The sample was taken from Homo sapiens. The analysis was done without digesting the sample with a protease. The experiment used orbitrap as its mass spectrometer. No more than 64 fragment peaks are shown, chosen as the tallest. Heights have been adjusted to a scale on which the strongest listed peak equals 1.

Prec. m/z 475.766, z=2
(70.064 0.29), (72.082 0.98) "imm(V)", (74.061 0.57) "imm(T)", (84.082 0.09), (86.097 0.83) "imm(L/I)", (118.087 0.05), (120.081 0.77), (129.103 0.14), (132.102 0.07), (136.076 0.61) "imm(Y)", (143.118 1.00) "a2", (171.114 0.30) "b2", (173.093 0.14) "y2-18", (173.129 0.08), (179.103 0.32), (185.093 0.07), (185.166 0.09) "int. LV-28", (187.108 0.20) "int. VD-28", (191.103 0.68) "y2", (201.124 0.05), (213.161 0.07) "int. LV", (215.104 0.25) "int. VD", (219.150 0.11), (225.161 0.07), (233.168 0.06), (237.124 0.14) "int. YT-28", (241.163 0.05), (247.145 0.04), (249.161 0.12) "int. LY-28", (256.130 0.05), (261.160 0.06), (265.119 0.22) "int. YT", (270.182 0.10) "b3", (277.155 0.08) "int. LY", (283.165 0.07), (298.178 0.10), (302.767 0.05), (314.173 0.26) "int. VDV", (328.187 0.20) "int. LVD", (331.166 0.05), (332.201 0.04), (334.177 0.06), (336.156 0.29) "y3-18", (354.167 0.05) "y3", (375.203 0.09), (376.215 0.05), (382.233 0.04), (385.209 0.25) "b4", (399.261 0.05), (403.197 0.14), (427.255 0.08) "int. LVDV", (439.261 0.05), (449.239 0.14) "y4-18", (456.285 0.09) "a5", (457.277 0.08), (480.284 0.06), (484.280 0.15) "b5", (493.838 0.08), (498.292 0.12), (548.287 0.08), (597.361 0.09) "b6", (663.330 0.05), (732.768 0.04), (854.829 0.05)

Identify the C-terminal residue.
Alanine, symbol A.

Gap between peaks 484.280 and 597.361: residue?
A difference of 113.081 is observed; it matches leucine or isoleucine (L/I), residue mass 113.084.

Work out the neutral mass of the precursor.
A neutral mass of 949.517 Da follows from (m/z − 1.00728) × 2.

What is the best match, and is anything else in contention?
{"GLVDVLYTA": "99%"}

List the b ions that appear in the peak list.
b2, b3, b4, b5 and b6.